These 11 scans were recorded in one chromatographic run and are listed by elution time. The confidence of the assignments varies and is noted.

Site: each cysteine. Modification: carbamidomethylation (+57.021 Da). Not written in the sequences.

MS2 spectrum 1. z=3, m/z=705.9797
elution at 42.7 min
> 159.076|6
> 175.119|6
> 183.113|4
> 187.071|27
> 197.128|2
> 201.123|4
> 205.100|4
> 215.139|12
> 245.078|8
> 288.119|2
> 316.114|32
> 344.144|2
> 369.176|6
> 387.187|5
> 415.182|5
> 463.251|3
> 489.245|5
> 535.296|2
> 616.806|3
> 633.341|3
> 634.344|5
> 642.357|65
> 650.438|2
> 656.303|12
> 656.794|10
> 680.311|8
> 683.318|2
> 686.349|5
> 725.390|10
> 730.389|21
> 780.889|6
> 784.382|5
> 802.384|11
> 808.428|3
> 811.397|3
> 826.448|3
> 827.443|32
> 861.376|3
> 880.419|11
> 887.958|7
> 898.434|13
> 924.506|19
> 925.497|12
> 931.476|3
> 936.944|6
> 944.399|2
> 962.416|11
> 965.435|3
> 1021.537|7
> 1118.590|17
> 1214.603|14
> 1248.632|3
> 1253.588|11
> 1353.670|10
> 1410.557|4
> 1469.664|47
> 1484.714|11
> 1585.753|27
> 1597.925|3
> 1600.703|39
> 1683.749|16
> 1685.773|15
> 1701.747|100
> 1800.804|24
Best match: ADEVTMSESNKTT(+79.97)PQLER
Conf.: 95%
Protein: Paralemmin-1 (LOC113055068, A0A6P6KZM3)
Matched peaks: {"a2": 159.076, "y1": 175.119, "int(VT-H2O)": 183.113, "b2": 187.071, "int(VT)": 201.123, "int(DE)": 245.078, "a3": 288.119, "b3": 316.114, "int(DEV)": 344.144, "a4": 387.187, "b4": 415.182, "y5": 642.357, "y12-H3PO4^2+": 686.349, "y6-H3PO4": 725.390, "y14-H3PO4^2+": 802.384, "y7-H3PO4": 826.448, "y16^2+": 965.435, "y10": 1253.588, "y12": 1469.664, "y13": 1600.703, "y14-H2O": 1683.749, "y14": 1701.747, "y15": 1800.804}

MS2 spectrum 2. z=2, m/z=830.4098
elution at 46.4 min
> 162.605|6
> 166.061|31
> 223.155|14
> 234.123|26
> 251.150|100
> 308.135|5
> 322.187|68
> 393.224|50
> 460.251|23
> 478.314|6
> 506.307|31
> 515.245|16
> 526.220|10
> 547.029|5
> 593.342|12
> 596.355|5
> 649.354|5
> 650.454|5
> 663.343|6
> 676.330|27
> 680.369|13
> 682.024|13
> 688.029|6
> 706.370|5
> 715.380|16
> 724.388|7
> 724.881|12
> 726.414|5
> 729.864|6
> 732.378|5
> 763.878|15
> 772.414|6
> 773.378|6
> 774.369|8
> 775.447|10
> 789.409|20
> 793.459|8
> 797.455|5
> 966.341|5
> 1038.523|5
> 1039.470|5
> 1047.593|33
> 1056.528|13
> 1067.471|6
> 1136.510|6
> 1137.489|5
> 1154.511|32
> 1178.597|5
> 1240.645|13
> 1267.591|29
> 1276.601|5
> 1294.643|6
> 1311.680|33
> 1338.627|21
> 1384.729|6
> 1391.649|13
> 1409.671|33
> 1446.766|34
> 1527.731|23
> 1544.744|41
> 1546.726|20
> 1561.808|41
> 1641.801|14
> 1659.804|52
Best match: IHAALSSLKGS(+79.97)PTNSP
Conf.: 95%
Protein: Tetratricopeptide repeat protein 39B (LOC113065793, A0A6P6M9Y5)
Matched peaks: {"a2": 223.155, "b2": 251.150, "b3": 322.187, "b4": 393.224, "a5": 478.314, "b5": 506.307, "y5": 515.245, "b6": 593.342, "b7": 680.369, "y15-H3PO4^2+": 724.881, "b15-H2O^2+": 763.878, "b8-H2O": 775.447, "b8": 793.459, "b11-H3PO4": 1047.593, "y11-H3PO4": 1056.528, "y10": 1067.471, "y11-NH3": 1137.489, "y11": 1154.511, "y13-H3PO4": 1240.645, "y12": 1267.591, "y14-H3PO4": 1311.680, "y13": 1338.627, "y14-H2O": 1391.649, "y14": 1409.671, "b15-H3PO4": 1446.766, "b15-NH3": 1527.731, "b15": 1544.744, "y15": 1546.726, "precursor": 1659.804}

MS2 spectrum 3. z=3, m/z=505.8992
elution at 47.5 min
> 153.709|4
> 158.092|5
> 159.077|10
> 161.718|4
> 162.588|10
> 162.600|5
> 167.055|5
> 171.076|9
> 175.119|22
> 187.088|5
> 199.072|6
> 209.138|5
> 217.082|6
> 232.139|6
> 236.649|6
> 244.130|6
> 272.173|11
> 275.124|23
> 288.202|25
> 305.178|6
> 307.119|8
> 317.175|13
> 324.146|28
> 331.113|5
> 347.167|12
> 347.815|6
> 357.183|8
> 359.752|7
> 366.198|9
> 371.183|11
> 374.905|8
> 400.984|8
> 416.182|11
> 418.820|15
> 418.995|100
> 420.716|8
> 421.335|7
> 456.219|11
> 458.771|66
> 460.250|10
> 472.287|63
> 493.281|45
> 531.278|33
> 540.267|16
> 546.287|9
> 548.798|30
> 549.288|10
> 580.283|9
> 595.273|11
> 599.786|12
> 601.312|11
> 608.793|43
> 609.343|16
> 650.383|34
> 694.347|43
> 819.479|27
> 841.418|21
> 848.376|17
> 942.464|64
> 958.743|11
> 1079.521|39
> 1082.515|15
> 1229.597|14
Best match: ESSES(+79.97)PPIHPLSR
Conf.: 98%
Protein: Band 4.1-like protein 1 isoform X1 (LOC113041097, A0A6P6J4W6)
Matched peaks: {"y1-NH3": 158.092, "y1": 175.119, "b2-H2O": 199.072, "b2": 217.082, "y4^2+": 236.649, "y5^2+": 305.178, "y8^2+": 458.771, "y4": 472.287, "y9-H3PO4^2+": 493.281, "y11-H3PO4^2+": 601.312, "y5": 609.343, "y7": 819.479}

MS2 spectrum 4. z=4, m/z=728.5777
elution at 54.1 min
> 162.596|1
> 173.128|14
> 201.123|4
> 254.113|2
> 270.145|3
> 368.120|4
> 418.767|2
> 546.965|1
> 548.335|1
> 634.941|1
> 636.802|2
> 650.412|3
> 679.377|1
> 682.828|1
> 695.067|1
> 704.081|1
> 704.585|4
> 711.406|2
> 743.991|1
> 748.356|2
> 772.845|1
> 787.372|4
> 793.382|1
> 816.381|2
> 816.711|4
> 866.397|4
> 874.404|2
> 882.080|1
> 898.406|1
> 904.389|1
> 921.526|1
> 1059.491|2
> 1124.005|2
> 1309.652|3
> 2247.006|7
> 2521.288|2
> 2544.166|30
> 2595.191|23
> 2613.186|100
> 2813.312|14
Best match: SIS(+79.97)PSLEEQNHNADSSWTHYSSVKK
Conf.: 85%
Other contenders: anything else (confidence 15%)
Matched peaks: {"a2": 173.128, "b2": 201.123, "b3-H3PO4": 270.145, "b3": 368.120, "y5": 548.335, "y22^4+": 636.802, "precursor-H3PO4^4+": 704.081, "y6": 711.406, "y13^2+": 748.356, "y20^3+": 787.372, "y21^3+": 816.381, "y21^3+ iso1": 816.711, "y23^3+": 904.389, "y18^2+": 1059.491, "y19^2+": 1124.005, "y11": 1309.652, "y19": 2247.006, "y22": 2544.166, "y23-H3PO4": 2613.186}

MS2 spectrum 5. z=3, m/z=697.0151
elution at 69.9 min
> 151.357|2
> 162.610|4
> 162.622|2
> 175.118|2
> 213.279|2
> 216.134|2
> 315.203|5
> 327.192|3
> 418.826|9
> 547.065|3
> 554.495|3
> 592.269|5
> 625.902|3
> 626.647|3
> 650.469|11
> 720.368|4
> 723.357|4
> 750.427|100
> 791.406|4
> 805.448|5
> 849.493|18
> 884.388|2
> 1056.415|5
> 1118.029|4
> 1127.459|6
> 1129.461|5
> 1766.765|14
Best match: KGSLESES(+79.97)SAAIVPHELVR
Conf.: 25%
Other contenders: KGSLES(+79.97)ESSAAIVPHELVR (confidence 25%); KGS(+79.97)LESESSAAIVPHELVR (confidence 20%); KGSLESESS(+79.97)AAIVPHELVR (confidence 15%)
Same sequence; the site is what is uncertain.
Protein: Suppressor of fused homolog (LOC113112818, A0A6P6QMZ3)
Matched peaks under the best match: {"y1": 175.118, "y5^2+": 327.192, "y6": 750.427, "y7": 849.493, "b10": 1056.415, "b11": 1127.459}

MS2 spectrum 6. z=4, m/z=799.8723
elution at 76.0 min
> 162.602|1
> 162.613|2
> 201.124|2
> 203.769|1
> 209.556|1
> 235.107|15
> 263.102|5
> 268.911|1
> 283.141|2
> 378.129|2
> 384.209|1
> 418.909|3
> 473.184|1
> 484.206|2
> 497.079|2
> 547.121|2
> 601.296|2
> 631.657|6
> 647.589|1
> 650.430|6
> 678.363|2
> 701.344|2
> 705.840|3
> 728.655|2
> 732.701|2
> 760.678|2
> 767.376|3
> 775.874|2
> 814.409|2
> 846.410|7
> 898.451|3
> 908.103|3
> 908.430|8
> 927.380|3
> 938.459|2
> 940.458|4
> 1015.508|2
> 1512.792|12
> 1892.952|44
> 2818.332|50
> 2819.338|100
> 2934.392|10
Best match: DFDPGQDTYQHPPADGTGLRVDVNPQSNR
Conf.: 90%
Protein: Aconitate hydratase, mitochondrial (LOC113056047, A0A6P6L179)
Matched peaks: {"a2": 235.107, "b2": 263.102, "int(PGQ)": 283.141, "b3": 378.129, "y5": 601.296, "y18^3+": 631.657, "y7": 814.409, "y23^3+": 846.410, "y17^2+": 898.451, "y25^3+": 908.103, "y25^3+ iso1": 908.430, "y18-NH3^2+": 938.459, "y26^3+": 940.458, "y19^2+": 1015.508, "y14": 1512.792, "y18": 1892.952, "y26": 2819.338, "y27": 2934.392}

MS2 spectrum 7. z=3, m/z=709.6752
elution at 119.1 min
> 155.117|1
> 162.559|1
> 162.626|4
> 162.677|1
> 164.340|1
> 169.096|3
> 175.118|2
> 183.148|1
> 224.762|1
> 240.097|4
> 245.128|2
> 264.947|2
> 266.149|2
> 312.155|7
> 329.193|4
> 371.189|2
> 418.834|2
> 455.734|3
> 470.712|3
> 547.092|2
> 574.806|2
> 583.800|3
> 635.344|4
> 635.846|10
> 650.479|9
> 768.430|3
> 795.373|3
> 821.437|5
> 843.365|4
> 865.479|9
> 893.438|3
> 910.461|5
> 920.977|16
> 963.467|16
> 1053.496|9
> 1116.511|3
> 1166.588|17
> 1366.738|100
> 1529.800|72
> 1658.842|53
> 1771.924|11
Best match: STS(+79.97)LEYPFVLPQPCRPR
Conf.: 90%
Other contenders: S(+79.97)TSLEYPFVLPQPCRPR (confidence 5%)
Same sequence; the site is what is uncertain.
Matched peaks under the best match: {"y1": 175.118, "int(PF)": 245.128, "b4-H3PO4": 371.189, "y7^2+": 455.734, "y10^2+": 635.344, "y7-NH3": 893.438, "y7": 910.461, "y15-H3PO4^2+": 920.977, "y11": 1366.738, "y12": 1529.800, "y13": 1658.842, "y14": 1771.924}

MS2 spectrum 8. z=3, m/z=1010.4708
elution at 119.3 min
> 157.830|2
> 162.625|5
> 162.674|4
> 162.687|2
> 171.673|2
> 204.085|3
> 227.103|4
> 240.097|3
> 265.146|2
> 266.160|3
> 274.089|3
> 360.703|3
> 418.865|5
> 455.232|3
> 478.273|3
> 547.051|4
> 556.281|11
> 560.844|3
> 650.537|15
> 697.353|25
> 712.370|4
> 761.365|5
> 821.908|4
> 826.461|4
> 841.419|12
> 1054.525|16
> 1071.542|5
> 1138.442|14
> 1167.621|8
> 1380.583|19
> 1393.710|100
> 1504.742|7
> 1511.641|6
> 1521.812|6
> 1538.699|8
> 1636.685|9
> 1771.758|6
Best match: RQTST(+79.97)PNASDLEQQPEINVEEWLHK
Conf.: 50%
Other contenders: RQTS(+79.97)TPNASDLEQQPEINVEEWLHK (confidence 25%); RQT(+79.97)STPNASDLEQQPEINVEEWLHK (confidence 10%); RQTSTPNAS(+79.97)DLEQQPEINVEEWLHK (confidence 5%)
Same sequence; the site is what is uncertain.
Protein: Phosphorylase b kinase regulatory subunit (phkb, A0A6P6KGH3)
Matched peaks under the best match: {"int(PE)": 227.103, "y2-H2O": 266.160, "b4-H2O": 455.232, "b5-H3PO4": 556.281, "y11^2+": 697.353, "y5": 712.370, "y6": 841.419, "y8": 1054.525, "b10": 1138.442, "y9": 1167.621, "b12": 1380.583, "y11": 1393.710, "y12-NH3": 1504.742, "b14-H3PO4": 1538.699, "b14": 1636.685}

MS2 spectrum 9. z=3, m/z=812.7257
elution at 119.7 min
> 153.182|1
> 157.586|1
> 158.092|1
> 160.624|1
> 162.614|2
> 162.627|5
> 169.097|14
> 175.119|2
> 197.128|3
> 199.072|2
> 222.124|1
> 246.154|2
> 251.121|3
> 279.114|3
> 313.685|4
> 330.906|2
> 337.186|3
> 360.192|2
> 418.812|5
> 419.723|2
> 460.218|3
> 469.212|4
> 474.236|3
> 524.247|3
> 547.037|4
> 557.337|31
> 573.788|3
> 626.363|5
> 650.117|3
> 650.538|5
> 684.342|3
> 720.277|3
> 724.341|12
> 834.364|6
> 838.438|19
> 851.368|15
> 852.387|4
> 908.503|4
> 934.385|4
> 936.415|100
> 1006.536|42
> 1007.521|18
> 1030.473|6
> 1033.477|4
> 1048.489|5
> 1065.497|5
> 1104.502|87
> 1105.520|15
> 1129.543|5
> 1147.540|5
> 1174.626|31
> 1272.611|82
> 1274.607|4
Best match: ISQMNNYLTVPAPAPDS(+79.97)PTIAR
Conf.: 90%
Protein: Sodium/hydrogen exchanger (LOC113115650, A0A6P6QZU4)
Matched peaks: {"y1-NH3": 158.092, "int(PA)": 169.097, "y1": 175.119, "int(VP)": 197.128, "y2": 246.154, "y6-H3PO4^2+": 313.685, "int(PAPA)": 337.186, "y8-H3PO4^2+": 419.723, "b4": 460.218, "y5": 557.337, "y6-H3PO4": 626.363, "y6": 724.341, "y8-H3PO4": 838.438, "b7": 851.368, "y8": 936.415, "y10-H3PO4": 1006.536, "b9": 1065.497, "y10": 1104.502, "b10-NH3": 1147.540, "y12-H3PO4": 1174.626}

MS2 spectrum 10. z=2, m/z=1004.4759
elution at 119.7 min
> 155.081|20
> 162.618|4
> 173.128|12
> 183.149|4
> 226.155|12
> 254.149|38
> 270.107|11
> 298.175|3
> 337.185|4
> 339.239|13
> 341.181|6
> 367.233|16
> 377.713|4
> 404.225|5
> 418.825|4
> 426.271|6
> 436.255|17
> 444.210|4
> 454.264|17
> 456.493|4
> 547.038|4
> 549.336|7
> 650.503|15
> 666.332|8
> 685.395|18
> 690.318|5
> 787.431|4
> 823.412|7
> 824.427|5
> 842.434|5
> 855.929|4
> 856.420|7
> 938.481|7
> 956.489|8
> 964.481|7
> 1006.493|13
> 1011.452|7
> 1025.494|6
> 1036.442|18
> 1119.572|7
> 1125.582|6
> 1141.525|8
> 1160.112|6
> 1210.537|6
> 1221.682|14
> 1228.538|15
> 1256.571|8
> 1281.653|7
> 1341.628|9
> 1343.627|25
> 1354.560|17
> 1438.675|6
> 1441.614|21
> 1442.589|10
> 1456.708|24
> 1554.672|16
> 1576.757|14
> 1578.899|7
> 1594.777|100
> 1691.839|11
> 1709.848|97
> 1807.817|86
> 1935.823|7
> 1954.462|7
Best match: SLPGVLSGSSSPHLGTAYT(+79.97)P
Conf.: 35%
Other contenders: SLPGVLSGSSS(+79.97)PHLGTAYTP (confidence 25%); SLPGVLSGSSSPHLGT(+79.97)AYTP (confidence 25%); anything else (confidence 15%)
Same sequence; the site is what is uncertain.
Protein: Chondroitin sulfate proteoglycan 5b isoform X1 (cspg5b, A0A6P6RIY3)
Matched peaks under the best match: {"int(PG)": 155.081, "a2": 173.128, "int(PGV)": 254.149, "b3": 298.175, "b4-H2O": 337.185, "int(LPGV)": 367.233, "a5": 426.271, "b5-H2O": 436.255, "b5": 454.264, "b6-H2O": 549.336, "y10-H3PO4": 1025.494, "y9": 1036.442, "y13-H3PO4": 1256.571, "y14-H3PO4": 1343.627, "y13": 1354.560, "y15-H3PO4": 1456.708, "y15": 1554.672, "y18-H3PO4": 1709.848, "y18": 1807.817}

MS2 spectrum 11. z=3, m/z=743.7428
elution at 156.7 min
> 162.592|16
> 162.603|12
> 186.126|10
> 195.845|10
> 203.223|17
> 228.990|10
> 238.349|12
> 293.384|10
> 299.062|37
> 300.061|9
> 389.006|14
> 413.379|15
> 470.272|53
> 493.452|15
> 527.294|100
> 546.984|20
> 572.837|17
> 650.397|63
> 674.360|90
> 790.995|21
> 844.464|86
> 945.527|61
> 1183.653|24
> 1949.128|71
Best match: S(+79.97)LPGVRPILLGTTGLFGPTPR
Conf.: 90%
Matched peaks: {"y4": 470.272, "y5": 527.294, "y6": 674.360, "y8": 844.464, "y9": 945.527, "b11": 1183.653, "y19": 1949.128}

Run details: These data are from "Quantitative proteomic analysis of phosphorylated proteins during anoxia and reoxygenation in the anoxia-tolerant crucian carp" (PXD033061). Source organism: Carassius carassius. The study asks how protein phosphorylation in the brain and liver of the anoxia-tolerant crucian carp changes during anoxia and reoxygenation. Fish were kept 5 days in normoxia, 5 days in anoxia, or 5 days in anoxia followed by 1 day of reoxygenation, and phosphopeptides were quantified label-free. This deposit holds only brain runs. Sample details: material: brain; extract: phosphopeptides (TiO2 enrichment). The digesting enzyme was trypsin. The instrument in this experiment was Q Exactive.